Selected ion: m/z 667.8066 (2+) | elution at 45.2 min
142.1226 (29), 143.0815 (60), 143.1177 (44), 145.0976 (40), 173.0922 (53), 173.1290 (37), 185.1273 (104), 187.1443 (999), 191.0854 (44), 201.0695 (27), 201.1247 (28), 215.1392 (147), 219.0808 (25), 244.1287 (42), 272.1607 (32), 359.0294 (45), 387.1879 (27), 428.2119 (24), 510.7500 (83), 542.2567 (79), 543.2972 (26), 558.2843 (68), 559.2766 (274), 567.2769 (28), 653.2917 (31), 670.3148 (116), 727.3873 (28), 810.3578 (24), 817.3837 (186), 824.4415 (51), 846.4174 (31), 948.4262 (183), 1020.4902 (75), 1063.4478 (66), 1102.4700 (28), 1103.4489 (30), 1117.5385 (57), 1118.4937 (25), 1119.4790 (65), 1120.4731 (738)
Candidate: TIGDMFQNQDR[Label:13C(6)15N(4)] [confident]
Theoretical neutral mass: 1333.5960 Da; Matched intensity: 68%; Bonds covered: 8 of 10; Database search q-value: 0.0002; From protein: Peptidyl-prolyl cis-trans isomerase FKBP10 (FKBP10, Q96AY3); Protein's organism: Homo sapiens; Neutral mass: 1333.599 Da; Order not shown by the fragments: T1-I2, Q9-D10
Interpreted peaks: 187.1443 a2; 1120.4731 y9; 817.3837 y6; 948.4262 y7; 215.1392 b2; 670.3148 y5; 185.1273 y1; 542.2567 y4; 1063.4478 y8; 272.1607 b3; 653.2917 y5-NH3; 1103.4489 y9-NH3; 1102.4700 y9-H2O; 387.1879 b4; 428.2119 y3

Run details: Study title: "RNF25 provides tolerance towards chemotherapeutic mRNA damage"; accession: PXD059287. The sample originates from Homo sapiens. Conditions of this sample: strain: HAP1; material: cells; dose: 5 µM; time: 4 hours; extract: diGly (ubiquitin remnant) peptide enrichment. Protease used: trypsin. Note that the data were acquired on Q Exactive Plus with HCD fragmentation.